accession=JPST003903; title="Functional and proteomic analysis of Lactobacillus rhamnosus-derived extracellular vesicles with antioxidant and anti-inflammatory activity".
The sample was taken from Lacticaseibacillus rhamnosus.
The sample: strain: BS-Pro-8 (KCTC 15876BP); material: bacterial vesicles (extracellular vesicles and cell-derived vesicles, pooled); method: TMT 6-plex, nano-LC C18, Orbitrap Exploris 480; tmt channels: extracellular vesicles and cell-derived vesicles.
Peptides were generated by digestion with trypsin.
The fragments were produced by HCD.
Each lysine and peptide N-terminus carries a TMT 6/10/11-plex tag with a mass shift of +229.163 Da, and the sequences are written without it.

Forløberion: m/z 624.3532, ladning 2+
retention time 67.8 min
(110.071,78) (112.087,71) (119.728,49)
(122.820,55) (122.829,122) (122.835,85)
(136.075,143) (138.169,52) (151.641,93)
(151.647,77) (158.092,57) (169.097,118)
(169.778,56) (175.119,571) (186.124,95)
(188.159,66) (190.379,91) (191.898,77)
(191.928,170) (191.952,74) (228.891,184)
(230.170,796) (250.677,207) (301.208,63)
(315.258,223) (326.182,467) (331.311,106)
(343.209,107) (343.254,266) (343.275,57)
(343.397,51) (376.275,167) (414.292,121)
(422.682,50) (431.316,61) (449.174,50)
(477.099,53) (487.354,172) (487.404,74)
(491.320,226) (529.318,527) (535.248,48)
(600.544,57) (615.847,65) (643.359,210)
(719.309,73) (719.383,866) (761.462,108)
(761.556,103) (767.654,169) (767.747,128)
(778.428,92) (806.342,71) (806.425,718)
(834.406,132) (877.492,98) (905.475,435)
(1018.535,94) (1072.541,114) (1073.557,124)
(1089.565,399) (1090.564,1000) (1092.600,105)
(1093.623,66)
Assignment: LAN[Deamidated]GGYVPAR
Confidence: 99%
Modified residues: deamidation on N3; Cleavages seen: 7 of 9; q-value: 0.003; Precursor neutral mass: 1246.692 Da; Stretches of unproven order: P8-A9
Peak assignments:
(110.071,78)(?) (112.087,71)(imm R-NH3) (119.728,49)(?)
(122.820,55)(?) (122.829,122)(?) (122.835,85)(?)
(136.075,143)(imm Y) (138.169,52)(?) (151.641,93)(?)
(151.647,77)(?) (158.092,57)(y1-NH3) (169.097,118)(PA internal)
(169.778,56)(?) (175.119,571)(y1) (186.124,95)(?)
(188.159,66)(?) (190.379,91)(?) (191.898,77)(?)
(191.928,170)(?) (191.952,74)(?) (228.891,184)(?)
(230.170,796)(intact tag) (250.677,207)(?) (301.208,63)(?)
(315.258,223)(a1) (326.182,467)(y3-NH3) (331.311,106)(?)
(343.209,107)(y3) (343.254,266)(b1) (343.275,57)(?)
(343.397,51)(?) (376.275,167)(?) (414.292,121)(b2)
(422.682,50)(?) (431.316,61)(?) (449.174,50)(?)
(477.099,53)(?) (487.354,172)(?) (487.404,74)(?)
(491.320,226)(?) (529.318,527)(b3) (535.248,48)(?)
(600.544,57)(?) (615.847,65)(?) (643.359,210)(b5)
(719.309,73)(?) (719.383,866)(y7) (761.462,108)(?)
(761.556,103)(?) (767.654,169)(?) (767.747,128)(?)
(778.428,92)(a6) (806.342,71)(?) (806.425,718)(b6)
(834.406,132)(y8) (877.492,98)(?) (905.475,435)(?)
(1018.535,94)(?) (1072.541,114)(?) (1073.557,124)(?)
(1089.565,399)(?) (1090.564,1000)(?) (1092.600,105)(?)
(1093.623,66)(?)